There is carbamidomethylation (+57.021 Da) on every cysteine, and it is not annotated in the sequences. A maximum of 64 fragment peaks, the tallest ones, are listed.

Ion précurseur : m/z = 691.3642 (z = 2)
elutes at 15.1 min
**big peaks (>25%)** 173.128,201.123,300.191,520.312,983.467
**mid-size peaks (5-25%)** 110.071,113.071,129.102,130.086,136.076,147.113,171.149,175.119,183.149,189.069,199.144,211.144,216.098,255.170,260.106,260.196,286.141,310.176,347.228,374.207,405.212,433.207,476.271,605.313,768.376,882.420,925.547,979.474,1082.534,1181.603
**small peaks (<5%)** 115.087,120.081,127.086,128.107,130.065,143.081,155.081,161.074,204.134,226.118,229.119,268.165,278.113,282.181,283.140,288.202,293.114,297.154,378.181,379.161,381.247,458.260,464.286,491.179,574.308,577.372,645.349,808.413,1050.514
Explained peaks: 129.102: y1-H2O, 130.086: y1-NH3, 136.076: imm Y, 147.113: y1, 171.149: VV-CO internal, 173.128: a2, 199.144: VV internal, 201.123: b2, 216.098: TN internal, 260.196: y2, 278.113: NY internal, 282.181: b3-H2O, 293.114: YE internal, 300.191: b3, 347.228: y3, 379.161: TNY internal, 381.247: b4-H2O, 458.260: y4-H2O, 476.271: y4, 605.313: y5, 768.376: y6, 882.420: y7, 983.467: y8, 1082.534: y9, 1181.603: y10
Match: SIVVTNYEESIK
Reliability: 0.99
Precursor error: +0.1 ppm; Intensity explained: 64%; Backbone bonds with an ion: 10 of 11; Source protein: 4-hydroxyphenylpyruvate dioxygenase (Hpd, P49429); Species: Mus musculus

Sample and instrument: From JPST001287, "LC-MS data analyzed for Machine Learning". Sample: Mus musculus. Conditions of this sample: strain: C57BL/6; material: liver; health: healthy adult male; extract: tryptic and Lys-C peptides. The digesting enzyme was trypsin. Mass spectrometer used: Q Exactive.